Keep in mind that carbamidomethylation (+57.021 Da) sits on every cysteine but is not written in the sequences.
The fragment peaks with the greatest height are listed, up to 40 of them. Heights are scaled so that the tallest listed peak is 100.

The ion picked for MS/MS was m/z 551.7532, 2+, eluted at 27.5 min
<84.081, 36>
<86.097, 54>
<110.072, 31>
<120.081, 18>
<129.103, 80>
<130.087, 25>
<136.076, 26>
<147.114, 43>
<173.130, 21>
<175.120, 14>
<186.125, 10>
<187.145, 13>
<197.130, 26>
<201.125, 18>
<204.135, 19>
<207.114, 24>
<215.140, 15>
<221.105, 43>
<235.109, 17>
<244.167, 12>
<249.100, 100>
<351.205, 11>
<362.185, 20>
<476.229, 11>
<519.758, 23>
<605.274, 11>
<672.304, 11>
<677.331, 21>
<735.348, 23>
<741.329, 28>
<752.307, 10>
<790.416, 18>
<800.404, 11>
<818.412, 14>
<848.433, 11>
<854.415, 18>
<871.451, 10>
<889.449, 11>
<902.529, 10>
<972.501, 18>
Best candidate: [Glu->pyro-Glu]-EHLNEM[Oxidation]FGK, probability 0.75
Observed mass: 1101.492 Da
Peak identities: 249.100 is b2, 129.103 is y1-H2O, 86.097 is imm. L/I, 147.114 is y1, 221.105 is a2, 84.081 is imm. K-NH3, 110.072 is imm. H, 741.329 is y6, 130.087 is y1-NH3, 519.758 is p-CH4SO++, 677.331 is y6-CH4SO, 362.185 is b3, 204.135 is y2, 854.415 is y7, 120.081 is imm. F, 790.416 is y7-CH4SO, 605.274 is b5, 476.229 is b4, 351.205 is y3, 186.125 is y2-H2O, 752.307 is b6

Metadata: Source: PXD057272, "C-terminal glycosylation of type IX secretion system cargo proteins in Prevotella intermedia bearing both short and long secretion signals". The sample comes from Prevotella intermedia ATCC 25611 = DSM 20706. Sample conditions: strain: ATCC 25611; medium: brain-heart infusion and tryptic soy broth with hemin, vitamin K and cysteine; time: 24 h growth. Proteins were subjected to digestion with trypsin. Instrument used: Orbitrap Fusion Lumos.